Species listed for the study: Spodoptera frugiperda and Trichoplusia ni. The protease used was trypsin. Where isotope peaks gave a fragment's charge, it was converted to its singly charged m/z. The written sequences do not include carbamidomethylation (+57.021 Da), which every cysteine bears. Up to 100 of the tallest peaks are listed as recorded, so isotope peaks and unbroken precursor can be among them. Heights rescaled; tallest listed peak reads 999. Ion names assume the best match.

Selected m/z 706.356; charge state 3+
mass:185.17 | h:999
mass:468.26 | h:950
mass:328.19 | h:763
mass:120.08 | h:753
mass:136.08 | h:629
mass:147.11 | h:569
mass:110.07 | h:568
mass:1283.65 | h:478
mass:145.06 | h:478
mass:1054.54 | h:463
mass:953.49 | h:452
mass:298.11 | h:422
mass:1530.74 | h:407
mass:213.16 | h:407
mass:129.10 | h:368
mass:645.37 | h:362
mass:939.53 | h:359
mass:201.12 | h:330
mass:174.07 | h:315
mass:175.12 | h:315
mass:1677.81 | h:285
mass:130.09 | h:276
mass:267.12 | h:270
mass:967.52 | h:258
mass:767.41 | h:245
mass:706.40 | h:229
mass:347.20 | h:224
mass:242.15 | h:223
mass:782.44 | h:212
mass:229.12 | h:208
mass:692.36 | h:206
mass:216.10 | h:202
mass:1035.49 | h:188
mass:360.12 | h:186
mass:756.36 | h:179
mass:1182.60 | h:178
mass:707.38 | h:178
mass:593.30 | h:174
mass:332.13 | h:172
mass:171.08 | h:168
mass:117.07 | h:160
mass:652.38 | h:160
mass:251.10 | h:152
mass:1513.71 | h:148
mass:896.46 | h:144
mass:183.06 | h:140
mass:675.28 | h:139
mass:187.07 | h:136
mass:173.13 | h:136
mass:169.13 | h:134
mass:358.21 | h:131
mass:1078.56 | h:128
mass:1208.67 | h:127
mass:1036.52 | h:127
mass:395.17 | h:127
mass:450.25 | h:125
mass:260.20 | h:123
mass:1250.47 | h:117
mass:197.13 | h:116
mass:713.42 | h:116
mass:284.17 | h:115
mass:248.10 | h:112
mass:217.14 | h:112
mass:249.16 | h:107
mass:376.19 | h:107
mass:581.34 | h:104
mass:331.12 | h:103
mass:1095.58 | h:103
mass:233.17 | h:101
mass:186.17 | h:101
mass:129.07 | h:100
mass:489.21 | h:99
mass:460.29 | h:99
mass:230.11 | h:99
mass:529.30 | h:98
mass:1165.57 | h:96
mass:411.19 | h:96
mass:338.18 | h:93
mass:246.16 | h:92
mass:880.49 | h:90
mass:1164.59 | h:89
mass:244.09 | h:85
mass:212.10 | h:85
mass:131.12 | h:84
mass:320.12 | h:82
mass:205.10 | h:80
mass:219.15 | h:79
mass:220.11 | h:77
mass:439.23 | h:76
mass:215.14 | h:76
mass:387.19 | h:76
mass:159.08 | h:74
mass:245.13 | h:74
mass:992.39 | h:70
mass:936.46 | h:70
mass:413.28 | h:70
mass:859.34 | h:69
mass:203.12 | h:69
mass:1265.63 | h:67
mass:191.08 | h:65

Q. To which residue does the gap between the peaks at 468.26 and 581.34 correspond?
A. The gap is 113.08, which matches leucine or isoleucine (L/I), residue mass 113.08.

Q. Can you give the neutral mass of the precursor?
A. Applying (m/z − 1.00728) × 3 yields 2116.046 Da.

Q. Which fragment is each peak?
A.
ion	m/z
y4	468.26
imm(Y)	136.08
y1	147.11
imm(H)	110.07
b2	145.06
y1-H2O	129.10
y1-NH3	130.09
y9	967.52
y7	767.41
b3	216.10
a2	117.07
y6	652.38
y10-NH3	1078.56
y11	1208.67
y4-H2O	450.25
y2	284.17
y5	581.34
b4	331.12
y10	1095.58
y8	880.49
int(GAD)	244.09
int(SLDA)	387.19

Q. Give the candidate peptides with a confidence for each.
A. SGADSSYIQLQSLDALPSHK [99%]

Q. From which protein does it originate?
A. Cytokine receptor (LOC118281769, A0A9R0ETD7, Spodoptera frugiperda), residues 1164 to 1183; it is shared, with other genes numbering 2.

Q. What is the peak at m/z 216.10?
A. m/z 216.10 is labelled b3, which refers to the first 3 residues (SGA), charge 1+.

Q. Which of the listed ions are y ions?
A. y1, y2, y4, y5, y6, y7, y8, y9, y10 and y11.

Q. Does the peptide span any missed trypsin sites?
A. No missed sites.